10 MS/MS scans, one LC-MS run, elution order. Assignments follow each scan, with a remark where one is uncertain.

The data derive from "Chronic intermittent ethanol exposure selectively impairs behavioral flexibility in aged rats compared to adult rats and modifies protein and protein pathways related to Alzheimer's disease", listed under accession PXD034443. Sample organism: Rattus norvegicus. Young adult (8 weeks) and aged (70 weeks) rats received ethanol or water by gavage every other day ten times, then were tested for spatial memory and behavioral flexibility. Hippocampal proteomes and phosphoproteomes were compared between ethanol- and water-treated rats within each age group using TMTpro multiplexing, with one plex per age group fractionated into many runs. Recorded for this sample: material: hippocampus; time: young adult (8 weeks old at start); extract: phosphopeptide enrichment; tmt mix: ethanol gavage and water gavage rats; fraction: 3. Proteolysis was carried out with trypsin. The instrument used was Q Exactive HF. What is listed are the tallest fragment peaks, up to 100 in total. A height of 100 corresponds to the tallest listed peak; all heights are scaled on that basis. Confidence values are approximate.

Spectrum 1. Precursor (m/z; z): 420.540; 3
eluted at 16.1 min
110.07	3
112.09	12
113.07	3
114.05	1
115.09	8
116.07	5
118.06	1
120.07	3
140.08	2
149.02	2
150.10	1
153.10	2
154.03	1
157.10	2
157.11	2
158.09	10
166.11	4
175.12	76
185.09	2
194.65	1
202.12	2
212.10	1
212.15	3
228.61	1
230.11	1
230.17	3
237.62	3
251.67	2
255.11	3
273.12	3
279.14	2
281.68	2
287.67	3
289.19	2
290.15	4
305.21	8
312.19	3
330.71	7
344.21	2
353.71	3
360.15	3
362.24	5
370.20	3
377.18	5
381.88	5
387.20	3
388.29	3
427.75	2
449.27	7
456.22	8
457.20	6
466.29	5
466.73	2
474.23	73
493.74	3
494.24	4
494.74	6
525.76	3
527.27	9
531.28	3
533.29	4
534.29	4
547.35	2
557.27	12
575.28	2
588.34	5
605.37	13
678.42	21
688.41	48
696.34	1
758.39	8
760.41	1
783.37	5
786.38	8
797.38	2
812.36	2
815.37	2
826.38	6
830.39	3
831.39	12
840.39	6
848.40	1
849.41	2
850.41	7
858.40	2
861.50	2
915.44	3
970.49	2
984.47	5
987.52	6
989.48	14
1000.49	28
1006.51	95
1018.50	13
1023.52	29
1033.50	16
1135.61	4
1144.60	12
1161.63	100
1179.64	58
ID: [+304.2071]-GSRT[+79.9663]PSDR (99%)
Elemental formula: C41[13C]7H84N15[15N]2O20P; Matched intensity: 35%; Cleavages seen: 7 of 7; Neutral mass: 1258.598 Da; Order not shown by the fragments: none
Assignments: 112.09 immonium R-NH3, 157.11 y1-H2O+, 158.09 y1-NH3+, 175.12 y1+, 228.61 y4-H2O++, 237.62 y4++, 273.12 y2-NH3+, 279.14 y5-H3PO4++, 290.15 y2+, 305.21 tag ion, 360.15 y3-NH3+, 362.24 b1+, 377.18 y3+, 449.27 b2+, 456.22 y4-H2O+, 457.20 y4-NH3+, 474.23 y4+, 557.27 y5-H3PO4+, 588.34 b3-NH3+, 605.37 b3+, 688.41 b4-H3PO4+, 758.39 a4+, 786.38 b4+, 987.52 b7-H3PO4+

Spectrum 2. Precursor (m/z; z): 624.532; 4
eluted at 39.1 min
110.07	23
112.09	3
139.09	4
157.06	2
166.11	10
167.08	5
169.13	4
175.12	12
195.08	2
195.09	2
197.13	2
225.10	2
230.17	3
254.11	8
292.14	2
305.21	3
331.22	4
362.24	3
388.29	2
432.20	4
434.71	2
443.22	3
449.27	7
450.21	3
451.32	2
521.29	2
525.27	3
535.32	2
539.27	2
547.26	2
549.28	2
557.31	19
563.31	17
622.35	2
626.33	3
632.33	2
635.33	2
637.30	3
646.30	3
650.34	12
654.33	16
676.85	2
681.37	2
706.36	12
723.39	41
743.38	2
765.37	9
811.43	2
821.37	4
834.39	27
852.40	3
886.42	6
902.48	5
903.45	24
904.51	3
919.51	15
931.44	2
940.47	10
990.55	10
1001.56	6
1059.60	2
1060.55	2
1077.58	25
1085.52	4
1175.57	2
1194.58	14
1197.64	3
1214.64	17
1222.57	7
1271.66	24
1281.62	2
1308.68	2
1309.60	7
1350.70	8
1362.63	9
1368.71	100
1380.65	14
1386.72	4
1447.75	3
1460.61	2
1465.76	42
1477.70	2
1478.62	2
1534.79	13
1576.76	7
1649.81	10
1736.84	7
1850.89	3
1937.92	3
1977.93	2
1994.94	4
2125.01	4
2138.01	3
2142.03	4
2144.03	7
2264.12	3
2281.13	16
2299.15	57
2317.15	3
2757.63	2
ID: [+304.2071]-GSNSDS[+79.9663]PPGHSAPVPS[+79.9663]PERR (99%)
Elemental formula: C91[13C]7H158N30[15N]2O40P2; Matched intensity: 60%; Cleavages seen: 11 of 19; Protein: Ankyrin repeat domain 63 (Ankrd63, A0A8I6AAG2); Residues: 188-207; Taxon: Rattus norvegicus; Neutral mass: 2494.099 Da; Order not shown by the fragments: S6-H10, S11-A12, P13-V14, P15-S16, P17-E18
Assignments: 110.07 immonium H, 112.09 immonium R-NH3, 166.11 y2++, 169.13 internal PV-CO, 175.12 y1+, 195.09 internal GH, 197.13 internal PV, 225.10 internal HS, 292.14 internal PGH, 305.21 tag ion, 331.22 y2+, 362.24 b1+, 449.27 b2+, 450.21 internal PGHSA, 535.32 a3+, 547.26 internal PPGHSA, 557.31 y4+, 563.31 b3+, 622.35 a4+, 626.33 y5-H3PO4+, 632.33 b4-H2O+, 650.34 b4+, 723.39 y6-H3PO4+, 765.37 b5+, 821.37 y6+, 834.39 b6-H3PO4+, 919.51 y8-H3PO4+, 931.44 b7-H3PO4+, 990.55 y9-H3PO4+, 1077.58 y10-H3PO4+, 1085.52 b9-H3PO4+, 1175.57 y10+, 1214.64 y11-H3PO4+, 1222.57 b10-H3PO4+, 1271.66 y12-H3PO4+, 1309.60 b11-H3PO4+, 1368.71 y13-H3PO4+, 1380.65 b12-H3PO4+, 1460.61 b12-H2O+, 1465.76 y14-H3PO4+, 1477.70 b13-H3PO4+, 1478.62 b12+, 1576.76 b14-H3PO4+

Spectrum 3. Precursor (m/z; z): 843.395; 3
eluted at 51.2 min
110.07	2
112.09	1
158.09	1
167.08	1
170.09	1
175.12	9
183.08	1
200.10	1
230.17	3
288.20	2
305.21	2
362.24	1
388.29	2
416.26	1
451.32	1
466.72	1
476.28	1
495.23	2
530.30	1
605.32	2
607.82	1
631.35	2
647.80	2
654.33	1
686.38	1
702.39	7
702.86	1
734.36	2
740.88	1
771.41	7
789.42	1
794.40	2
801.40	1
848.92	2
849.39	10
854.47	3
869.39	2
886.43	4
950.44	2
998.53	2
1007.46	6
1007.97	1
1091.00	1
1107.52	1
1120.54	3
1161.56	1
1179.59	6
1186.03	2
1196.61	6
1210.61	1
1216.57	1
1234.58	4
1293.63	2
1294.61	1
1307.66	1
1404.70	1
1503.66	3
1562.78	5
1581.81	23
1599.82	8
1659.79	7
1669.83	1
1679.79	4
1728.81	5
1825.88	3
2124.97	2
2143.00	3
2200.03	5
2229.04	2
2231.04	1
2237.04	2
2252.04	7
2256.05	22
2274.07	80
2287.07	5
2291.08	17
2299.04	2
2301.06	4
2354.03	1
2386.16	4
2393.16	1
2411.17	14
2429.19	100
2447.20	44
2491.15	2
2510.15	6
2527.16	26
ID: [+304.2071]-GNEEDTGLNPGRDS[+79.9663]ATNQIR (99%)
Elemental formula: C92[13C]7H164N31[15N]2O42P; Matched intensity: 24%; Cleavages seen: 16 of 19; Protein: Receptor-type tyrosine-protein phosphatase zeta (Ptprz1, Q62656); Residues: 436-455; Taxon: Rattus norvegicus; Neutral mass: 2527.163 Da; Order not shown by the fragments: P10-D13
Assignments: 112.09 immonium R-NH3, 158.09 y1-NH3+, 175.12 y1+, 288.20 y2+, 305.21 tag ion, 362.24 b1+, 416.26 y3+, 476.28 b2+, 530.30 y4+, 605.32 b3+, 631.35 y5+, 647.80 y11++, 702.39 y6+, 734.36 b4+, 740.88 y14-H3PO4++, 771.41 y7-H3PO4+, 848.92 y16-H3PO4++, 849.39 b5+, 869.39 y7+, 886.43 y8-H3PO4+, 950.44 b6+, 1007.46 b7+, 1007.97 b17-H3PO4++, 1120.54 b8+, 1196.61 y11-H3PO4+, 1216.57 b9-H2O+, 1234.58 b9+, 1581.81 y15-H3PO4+, 1659.79 b13+, 1679.79 y15+, 1728.81 b14-H3PO4+, 1825.88 y17-H3PO4+, 2143.00 b18-H3PO4+

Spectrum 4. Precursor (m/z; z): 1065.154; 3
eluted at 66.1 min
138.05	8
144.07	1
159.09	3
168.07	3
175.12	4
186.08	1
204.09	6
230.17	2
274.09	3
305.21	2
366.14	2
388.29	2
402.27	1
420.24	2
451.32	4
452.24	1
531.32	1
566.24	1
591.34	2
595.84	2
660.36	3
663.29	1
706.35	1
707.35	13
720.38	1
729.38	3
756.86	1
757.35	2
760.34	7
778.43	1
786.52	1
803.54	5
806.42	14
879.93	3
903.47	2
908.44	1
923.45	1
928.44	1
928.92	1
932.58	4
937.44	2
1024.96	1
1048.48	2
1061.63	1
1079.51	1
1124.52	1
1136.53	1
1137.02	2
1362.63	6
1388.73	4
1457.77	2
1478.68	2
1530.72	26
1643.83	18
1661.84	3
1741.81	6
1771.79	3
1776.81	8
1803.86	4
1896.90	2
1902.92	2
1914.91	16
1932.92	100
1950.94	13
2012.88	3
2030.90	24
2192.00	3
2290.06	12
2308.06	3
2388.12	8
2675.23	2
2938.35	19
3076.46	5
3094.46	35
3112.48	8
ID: [+304.2071]-DATDVPPPPC[+57.0215]QT[+79.9663]PAGPETEEEPYRR (99%)
Elemental formula: C127[13C]7H207N34[15N]2O50PS; Matched intensity: 21%; Cleavages seen: 10 of 24; Neutral mass: 3192.440 Da; Order not shown by the fragments: A2-D4, P7-T12, P13-A14, G15-E17, T18-E20, P22-R24
Assignments: 175.12 y1+, 305.21 tag ion, 420.24 b1+, 591.34 y4+, 707.35 b4+, 720.38 y5+, 756.86 y13-H2O++, 757.35 y13-NH3++, 778.43 a5+, 806.42 b5+, 903.47 b6+, 1048.48 y18-H3PO4++, 1079.51 y8+, 1362.63 y11+, 1530.72 y13+, 1741.81 y15-H3PO4+, 2290.06 y20-H3PO4+

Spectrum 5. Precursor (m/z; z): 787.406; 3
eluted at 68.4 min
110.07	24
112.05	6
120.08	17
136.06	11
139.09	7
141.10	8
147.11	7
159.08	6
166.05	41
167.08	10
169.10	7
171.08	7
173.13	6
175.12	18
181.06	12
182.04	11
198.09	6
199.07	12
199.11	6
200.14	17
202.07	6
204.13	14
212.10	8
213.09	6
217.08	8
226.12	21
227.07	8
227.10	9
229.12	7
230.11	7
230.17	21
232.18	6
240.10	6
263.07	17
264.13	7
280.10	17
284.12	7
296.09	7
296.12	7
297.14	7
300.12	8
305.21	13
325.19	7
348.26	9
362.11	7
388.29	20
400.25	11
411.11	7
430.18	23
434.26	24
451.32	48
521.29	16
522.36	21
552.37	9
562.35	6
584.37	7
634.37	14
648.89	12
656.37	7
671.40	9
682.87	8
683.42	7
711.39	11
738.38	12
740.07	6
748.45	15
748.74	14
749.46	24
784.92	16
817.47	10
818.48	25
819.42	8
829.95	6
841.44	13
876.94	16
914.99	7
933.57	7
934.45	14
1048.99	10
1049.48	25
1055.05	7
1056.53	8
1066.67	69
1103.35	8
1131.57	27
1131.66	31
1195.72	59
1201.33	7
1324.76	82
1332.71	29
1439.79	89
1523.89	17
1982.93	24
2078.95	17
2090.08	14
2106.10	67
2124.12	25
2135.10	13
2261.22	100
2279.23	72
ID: [+304.2071]-EAAENRSS[+79.9663]PTHLALPNIR (60%); else [+304.2071]-EAAENRS[+79.9663]SPTHLALPNIR (30%)
Protein: HECT-type E3 ubiquitin transferase (Hectd2, A0A0G2JYF3); Residues: 189-206; Taxon: Rattus norvegicus; Neutral mass: 2359.196 Da
Assignments under the best match: 110.07 immonium H, 175.12 y1+, 305.21 tag ion, 434.26 b1+, 683.42 y6+, 819.42 b5+, 914.99 y17-H3PO4++, 933.57 y8+, 1131.57 b8-H3PO4+, 1131.66 y10+

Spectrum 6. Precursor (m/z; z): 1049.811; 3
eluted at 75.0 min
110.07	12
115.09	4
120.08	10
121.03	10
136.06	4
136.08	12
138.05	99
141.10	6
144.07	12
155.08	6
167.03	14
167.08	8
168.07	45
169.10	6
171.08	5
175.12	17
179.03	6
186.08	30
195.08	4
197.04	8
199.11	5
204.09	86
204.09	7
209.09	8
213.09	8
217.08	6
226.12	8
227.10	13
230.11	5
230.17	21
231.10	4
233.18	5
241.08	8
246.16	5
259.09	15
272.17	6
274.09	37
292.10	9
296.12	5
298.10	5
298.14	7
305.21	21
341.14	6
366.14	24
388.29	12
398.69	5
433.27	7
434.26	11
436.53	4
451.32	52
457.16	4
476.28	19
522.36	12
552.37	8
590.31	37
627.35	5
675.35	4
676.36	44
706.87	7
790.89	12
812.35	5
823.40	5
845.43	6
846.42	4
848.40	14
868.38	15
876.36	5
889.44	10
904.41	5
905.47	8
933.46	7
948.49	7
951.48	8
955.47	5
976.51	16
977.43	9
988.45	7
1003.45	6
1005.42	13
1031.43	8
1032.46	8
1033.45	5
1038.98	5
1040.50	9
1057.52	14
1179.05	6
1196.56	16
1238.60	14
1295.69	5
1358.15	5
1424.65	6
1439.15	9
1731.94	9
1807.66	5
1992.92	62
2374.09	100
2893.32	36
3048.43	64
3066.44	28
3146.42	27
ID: [+304.2071]-QAGDPSNT[+79.9663]PAEDRADSGFVAADDTLSR (55%); else [+304.2071]-QAGDPS[+79.9663]NTPAEDRADSGFVAADDTLSR (30%)
Protein: Syntaphilin (Snph, B5DF41); Residues: 228-254; Taxon: Rattus norvegicus; Neutral mass: 3146.411 Da
Assignments under the best match: 120.08 immonium F, 175.12 y1+, 298.14 internal PAE, 305.21 tag ion, 341.14 internal AGDP, 433.27 b1+, 476.28 y4+, 676.36 b4+, 790.89 y15++, 904.41 y17-NH3++, 988.45 y19-NH3++, 1057.52 b8-H3PO4+, 1238.60 y12+, 1424.65 y14+, 1992.92 y19+, 2374.09 y23-H3PO4+

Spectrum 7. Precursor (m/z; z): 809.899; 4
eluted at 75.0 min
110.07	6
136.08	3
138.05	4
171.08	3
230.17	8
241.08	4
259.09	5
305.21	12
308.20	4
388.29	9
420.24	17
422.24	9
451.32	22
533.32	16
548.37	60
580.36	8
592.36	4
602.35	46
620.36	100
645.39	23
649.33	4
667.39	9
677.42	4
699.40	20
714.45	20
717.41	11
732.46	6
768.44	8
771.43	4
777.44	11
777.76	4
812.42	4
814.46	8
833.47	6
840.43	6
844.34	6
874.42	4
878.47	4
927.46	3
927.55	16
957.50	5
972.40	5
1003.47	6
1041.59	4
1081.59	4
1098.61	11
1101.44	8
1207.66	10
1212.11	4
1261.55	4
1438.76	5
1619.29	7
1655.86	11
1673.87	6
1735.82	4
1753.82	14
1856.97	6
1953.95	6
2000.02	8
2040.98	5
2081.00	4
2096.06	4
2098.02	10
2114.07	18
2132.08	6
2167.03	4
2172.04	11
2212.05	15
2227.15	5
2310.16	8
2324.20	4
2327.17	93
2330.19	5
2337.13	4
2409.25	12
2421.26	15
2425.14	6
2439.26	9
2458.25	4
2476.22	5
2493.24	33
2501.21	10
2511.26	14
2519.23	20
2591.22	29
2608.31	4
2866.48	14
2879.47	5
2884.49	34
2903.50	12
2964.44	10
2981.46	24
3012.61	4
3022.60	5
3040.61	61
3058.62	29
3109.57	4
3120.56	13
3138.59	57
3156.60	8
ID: [+304.2071]-DLSPPLNGSTVSC[+57.0215]SPDRRT[+79.9663]PS[+79.9663]PK[+304.2071] (75%); else [+304.2071]-DLSPPLNGSTVSC[+57.0215]S[+79.9663]PDRRTPS[+79.9663]PK[+304.2071] (10%); else [+304.2071]-DLSPPLNGS[+79.9663]TVSC[+57.0215]SPDRRTPS[+79.9663]PK[+304.2071] (5%); else [+304.2071]-DLSPPLNGST[+79.9663]VSC[+57.0215]SPDRRTPS[+79.9663]PK[+304.2071] (5%)
Neutral mass: 3235.567 Da
Assignments under the best match: 305.21 tag ion, 308.20 internal PPL, 420.24 b1+, 422.24 internal PPLN, 451.32 y1+, 533.32 b2+, 548.37 y2+, 592.36 a3+, 602.35 b3-H2O+, 620.36 b3+, 699.40 b4-H2O+, 714.45 y4-H3PO4+, 717.41 b4+, 812.42 y4+, 814.46 b5+, 927.55 b6+, 1041.59 b7+, 1081.59 b8-NH3+, 1098.61 b8+, 1207.66 y7-H3PO4+, 1753.82 y12-H3PO4+, 1953.95 y14-H3PO4+, 2040.98 y15-H3PO4+, 2098.02 y16-H3PO4+, 2212.05 y17-H3PO4+, 2327.17 b19-H3PO4+, 2425.14 b19+, 2519.23 y20-H3PO4+, 2591.22 b21-H3PO4+

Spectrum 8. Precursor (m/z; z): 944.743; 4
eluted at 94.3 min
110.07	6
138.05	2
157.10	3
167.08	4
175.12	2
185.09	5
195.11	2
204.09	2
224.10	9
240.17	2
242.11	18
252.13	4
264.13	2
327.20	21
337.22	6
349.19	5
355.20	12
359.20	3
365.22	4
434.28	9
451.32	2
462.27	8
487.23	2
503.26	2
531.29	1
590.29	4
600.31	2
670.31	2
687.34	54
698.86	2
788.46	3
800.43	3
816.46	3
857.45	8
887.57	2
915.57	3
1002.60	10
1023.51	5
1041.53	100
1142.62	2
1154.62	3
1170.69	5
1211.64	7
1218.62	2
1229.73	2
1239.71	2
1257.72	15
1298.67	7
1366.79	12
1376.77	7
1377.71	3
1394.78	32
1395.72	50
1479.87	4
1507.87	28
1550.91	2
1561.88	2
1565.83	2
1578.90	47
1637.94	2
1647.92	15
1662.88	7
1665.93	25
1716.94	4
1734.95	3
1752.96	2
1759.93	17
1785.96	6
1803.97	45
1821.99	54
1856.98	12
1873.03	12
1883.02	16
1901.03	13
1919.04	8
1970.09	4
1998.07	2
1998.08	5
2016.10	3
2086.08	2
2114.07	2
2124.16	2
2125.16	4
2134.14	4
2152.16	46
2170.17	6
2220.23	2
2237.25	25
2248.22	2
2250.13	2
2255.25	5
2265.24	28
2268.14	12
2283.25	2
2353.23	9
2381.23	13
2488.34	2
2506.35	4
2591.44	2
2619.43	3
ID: [+304.2071]-RLNNLSPASHLASSS[+79.9663]PPPGLPSGLPSGLPSGSPSR (95%)
Elemental formula: C154[13C]7H265N46[15N]2O54P; Matched intensity: 70%; Cleavages seen: 26 of 34; Neutral mass: 3774.943 Da; Order not shown by the fragments: R1-L5, P7-A8, P25-S26, G31-S32, P33-S34
Assignments: 110.07 immonium H, 157.10 internal SP-CO, 167.08 internal SP-H2O, 175.12 y1+, 185.09 internal SP, 195.11 internal PP, 224.10 internal PSG-H2O, 242.11 internal PSG, 252.13 y5++, 349.19 internal PPPG, 355.20 internal GLPS, 359.20 y3+, 365.22 internal PPGL, 462.27 internal PPPGL, 503.26 y5+, 590.29 y6+, 670.31 y7-NH3+, 687.34 y7+, 800.43 y8+, 857.45 y9+, 887.57 a5+, 915.57 b5+, 1002.60 b6+, 1023.51 y11-H2O+, 1041.53 y11+, 1154.62 y12+, 1170.69 b8+, 1211.64 y13+, 1229.73 a9+, 1239.71 b9-H2O+, 1257.72 b9+, 1298.67 y14+, 1366.79 a10+, 1376.77 b10-H2O+, 1377.71 y15-H2O+, 1394.78 b10+, 1395.72 y15+, 1479.87 a11+, 1507.87 b11+, 1550.91 a12+, 1561.88 b12-NH3+, 1565.83 y17+, 1578.90 b12+, 1637.94 a13+, 1647.92 b13-H2O+, 1662.88 y18+, 1665.93 b13+, 1734.95 b14-H2O+, 1752.96 b14+, 1759.93 y19+, 1821.99 b15-H3PO4+, 1856.98 y20+, 1919.04 b16-H3PO4+, 2016.10 b17-H3PO4+, 2086.08 a17+, 2114.07 b17+, 2170.17 b19-H3PO4+, 2250.13 b19-H2O+, 2268.14 b19+, 2283.25 b20-H3PO4+, 2353.23 a20+, 2381.23 b20+

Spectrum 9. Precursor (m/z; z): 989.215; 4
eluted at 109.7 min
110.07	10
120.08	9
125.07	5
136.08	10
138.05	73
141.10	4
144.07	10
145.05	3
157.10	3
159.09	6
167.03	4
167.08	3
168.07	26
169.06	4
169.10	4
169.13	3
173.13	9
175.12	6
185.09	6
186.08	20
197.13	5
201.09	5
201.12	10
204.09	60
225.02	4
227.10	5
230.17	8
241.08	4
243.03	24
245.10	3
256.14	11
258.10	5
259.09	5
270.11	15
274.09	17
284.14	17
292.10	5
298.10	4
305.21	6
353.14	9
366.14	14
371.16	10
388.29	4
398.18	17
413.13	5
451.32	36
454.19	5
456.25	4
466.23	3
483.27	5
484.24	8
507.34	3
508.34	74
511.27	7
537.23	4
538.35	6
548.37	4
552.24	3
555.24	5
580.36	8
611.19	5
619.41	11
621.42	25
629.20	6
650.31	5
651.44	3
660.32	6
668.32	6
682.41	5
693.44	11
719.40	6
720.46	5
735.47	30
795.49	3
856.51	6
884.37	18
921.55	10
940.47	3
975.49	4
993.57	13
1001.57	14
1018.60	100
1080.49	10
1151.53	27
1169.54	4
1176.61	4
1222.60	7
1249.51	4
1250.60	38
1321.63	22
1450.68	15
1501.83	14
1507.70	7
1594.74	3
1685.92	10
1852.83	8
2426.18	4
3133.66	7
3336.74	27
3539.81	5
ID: [+42.0106]-S[+79.9663]GEDSEVRPVAVAEGSSNGSSGSPSPGDTLPWNLGK[+304.2071] (98%)
Elemental formula: C157[13C]7H259N44[15N]2O65P; Matched intensity: 52%; Cleavages seen: 9 of 35; Protein: Plectin (Plec, A0ABK0KYZ1); Residues: 2-37; Taxon: Rattus norvegicus; Neutral mass: 3952.831 Da; Order not shown by the fragments: S1-A11, V12-S23, P24-S25, P26-L30
Assignments: 157.10 internal SP-CO, 159.09 immonium W, 167.08 internal SP-H2O, 169.06 b2-H3PO4+, 169.13 internal PV-CO, 185.09 internal SP, 197.13 internal PV, 201.09 internal AE, 256.14 internal PW-CO, 270.11 internal PGD, 284.14 internal PW, 298.10 b3-H3PO4+, 305.21 tag ion, 371.16 internal PGDT, 398.18 internal PWN, 413.13 b4-H3PO4+, 451.32 y1+, 454.19 internal PSPGD, 484.24 internal PGDTL, 508.34 y2+, 511.27 internal LPWN, 555.24 internal PSPGDT, 621.42 y3+, 629.20 b6-H3PO4+, 735.47 y4+, 884.37 b8-H3PO4+, 921.55 y5+, 1001.57 y6-NH3+, 1018.60 y6+, 1080.49 b10-H3PO4+, 1151.53 b11-H3PO4+, 1249.51 b11+, 1250.60 b12-H3PO4+, 1321.63 b13-H3PO4+, 1450.68 b14-H3PO4+, 1501.83 y11+, 1507.70 b15-H3PO4+, 1594.74 b16-H3PO4+, 1685.92 y13+, 1852.83 b19-H3PO4+

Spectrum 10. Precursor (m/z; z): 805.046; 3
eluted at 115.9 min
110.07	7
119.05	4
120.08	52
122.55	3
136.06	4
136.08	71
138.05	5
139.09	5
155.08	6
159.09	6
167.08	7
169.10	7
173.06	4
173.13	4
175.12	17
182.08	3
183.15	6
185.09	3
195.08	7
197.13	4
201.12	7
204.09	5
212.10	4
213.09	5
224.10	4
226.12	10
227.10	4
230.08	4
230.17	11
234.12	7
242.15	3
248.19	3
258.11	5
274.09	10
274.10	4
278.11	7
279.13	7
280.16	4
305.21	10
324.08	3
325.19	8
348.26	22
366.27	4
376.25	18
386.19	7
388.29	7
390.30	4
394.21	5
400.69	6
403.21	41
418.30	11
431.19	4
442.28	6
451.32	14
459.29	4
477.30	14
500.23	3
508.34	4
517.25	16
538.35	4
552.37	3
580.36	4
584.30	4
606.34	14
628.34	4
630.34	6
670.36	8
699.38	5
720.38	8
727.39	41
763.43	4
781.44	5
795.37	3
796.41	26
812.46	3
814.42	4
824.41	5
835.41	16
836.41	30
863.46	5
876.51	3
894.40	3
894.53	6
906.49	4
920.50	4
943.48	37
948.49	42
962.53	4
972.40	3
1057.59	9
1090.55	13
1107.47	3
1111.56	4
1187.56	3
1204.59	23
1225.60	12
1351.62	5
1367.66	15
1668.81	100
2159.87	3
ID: [+304.2071]-ATENDIYNFFS[+79.9663]PLNPMR (99%)
Elemental formula: C99[13C]7H159N24[15N]2O34PS; Matched intensity: 54%; Cleavages seen: 14 of 16; Protein: Heterogeneous nuclear ribonucleoprotein H2 (Hnrnph2, Q6AY09); Residues: 300-316; Taxon: Rattus norvegicus; Neutral mass: 2412.116 Da; Order not shown by the fragments: P15-M16
Assignments: 120.08 immonium F, 136.08 immonium Y, 175.12 y1+, 212.10 internal NP, 230.08 internal ND, 278.11 internal YN, 305.21 tag ion, 325.19 internal PLN, 348.26 a1+, 376.25 b1+, 386.19 y3-NH3+, 403.21 y3+, 459.29 b2-H2O+, 477.30 b2+, 500.23 y4-NH3+, 517.25 y4+, 606.34 b3+, 630.34 y5+, 720.38 b4+, 727.39 y6+, 796.41 y7-H3PO4+, 835.41 b5+, 894.40 y7+, 920.50 a6+, 943.48 y8-H3PO4+, 948.49 b6+, 1090.55 y9-H3PO4+, 1111.56 b7+, 1204.59 y10-H3PO4+, 1225.60 b8+, 1367.66 y11-H3PO4+